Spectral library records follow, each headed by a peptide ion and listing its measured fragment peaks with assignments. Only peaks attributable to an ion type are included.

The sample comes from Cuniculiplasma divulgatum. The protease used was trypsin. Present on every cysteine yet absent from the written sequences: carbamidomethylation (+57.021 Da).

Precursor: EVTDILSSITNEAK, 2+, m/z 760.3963
229.11	1	b2
330.16	1	b3
427.18	2	b4-H2O
445.19	3	b4
530.28	1	a5
540.27	2	b5-H2O
558.28	3	b5
562.28	2	y5
653.34	1	b6-H2O
671.36	2	b6
675.37	1	y6
758.39	1	b7
762.40	4	y7
849.44	16	y8
962.52	17	y9
1075.60	2	y10
1190.64	3	y11
1285.61	2	b12-NH3
1291.68	7	y12
1519.79	100	p
Match confidence: 99%